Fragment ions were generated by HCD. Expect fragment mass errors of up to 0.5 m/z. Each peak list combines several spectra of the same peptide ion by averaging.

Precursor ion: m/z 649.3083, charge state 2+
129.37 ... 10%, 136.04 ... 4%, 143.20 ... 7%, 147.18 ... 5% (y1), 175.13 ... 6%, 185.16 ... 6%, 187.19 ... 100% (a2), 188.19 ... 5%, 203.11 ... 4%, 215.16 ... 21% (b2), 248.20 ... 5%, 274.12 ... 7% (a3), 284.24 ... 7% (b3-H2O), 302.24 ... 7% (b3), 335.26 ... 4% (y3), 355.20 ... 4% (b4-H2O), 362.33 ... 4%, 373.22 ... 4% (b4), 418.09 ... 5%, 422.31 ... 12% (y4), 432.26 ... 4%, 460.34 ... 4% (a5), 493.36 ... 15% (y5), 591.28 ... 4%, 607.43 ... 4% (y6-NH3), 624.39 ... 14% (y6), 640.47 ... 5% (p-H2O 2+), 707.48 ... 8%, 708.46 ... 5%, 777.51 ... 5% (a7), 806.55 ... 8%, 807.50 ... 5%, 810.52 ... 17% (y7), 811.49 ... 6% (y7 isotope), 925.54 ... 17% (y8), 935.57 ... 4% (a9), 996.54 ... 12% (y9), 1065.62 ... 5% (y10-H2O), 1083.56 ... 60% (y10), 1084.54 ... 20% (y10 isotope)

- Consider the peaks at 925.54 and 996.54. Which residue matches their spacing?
  Measured gap 71.00 versus residue mass 71.04: a match to alanine (A).

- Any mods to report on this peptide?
  No, there is none to report.

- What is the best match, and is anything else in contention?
  TLSADWMASTSK [99%]